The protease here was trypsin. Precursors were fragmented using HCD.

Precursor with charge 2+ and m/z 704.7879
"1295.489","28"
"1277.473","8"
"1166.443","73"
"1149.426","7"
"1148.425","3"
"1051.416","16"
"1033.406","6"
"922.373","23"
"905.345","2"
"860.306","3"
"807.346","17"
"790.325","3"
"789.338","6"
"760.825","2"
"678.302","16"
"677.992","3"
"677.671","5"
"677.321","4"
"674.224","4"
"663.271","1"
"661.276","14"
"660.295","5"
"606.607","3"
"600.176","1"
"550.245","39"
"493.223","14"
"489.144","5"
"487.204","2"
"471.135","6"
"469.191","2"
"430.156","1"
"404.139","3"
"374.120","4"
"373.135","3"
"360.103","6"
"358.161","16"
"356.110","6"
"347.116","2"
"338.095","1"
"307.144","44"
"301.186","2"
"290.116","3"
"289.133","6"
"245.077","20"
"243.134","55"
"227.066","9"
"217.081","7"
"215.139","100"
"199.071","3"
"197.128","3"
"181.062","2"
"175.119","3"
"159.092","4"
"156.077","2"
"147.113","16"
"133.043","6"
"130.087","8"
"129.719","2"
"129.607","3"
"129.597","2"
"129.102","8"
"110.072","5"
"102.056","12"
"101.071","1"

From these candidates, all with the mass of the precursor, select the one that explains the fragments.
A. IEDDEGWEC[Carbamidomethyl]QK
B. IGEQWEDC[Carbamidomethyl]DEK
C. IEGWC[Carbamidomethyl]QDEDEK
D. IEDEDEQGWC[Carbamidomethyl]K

Candidate D, IEDEDEQGWC[Carbamidomethyl]K.

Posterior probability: 99%
Peak assignments: 147.113 is y1, 307.144 is y2, 493.223 is y3, 550.245 is y4, 678.302 is y5, 807.346 is y6, 922.373 is y7, 1051.416 is y8, 1166.443 is y9, 1295.489 is y10, 243.134 is b2, 358.161 is b3, 487.204 is b4, 129.102 is y1-H2O, 130.087 is y1-NH3, 289.133 is y2-H2O, 290.116 is y2-NH3, 661.276 is y5-NH3, 789.338 is y6-H2O, 790.325 is y6-NH3, 905.345 is y7-NH3, 1033.406 is y8-H2O, 1148.425 is y9-H2O, 1149.426 is y9-NH3, 1277.473 is y10-H2O, 469.191 is b4-H2O, 215.139 is a2, 217.081 is int. ED-CO, 227.066 is int. ED-H2O, 245.077 is int. ED, 347.116 is int. WC[Carbamidomethyl], 356.110 is int. EDE-H2O, 360.103 is int. DED, 373.135 is int. DEQ, 374.120 is int. EDE, 404.139 is int. GWC[Carbamidomethyl], 430.156 is int. DEQG, 489.144 is int. EDED, 101.071 is imm. Q, 102.056 is imm. E, 133.043 is imm. C(cam), 159.092 is imm. W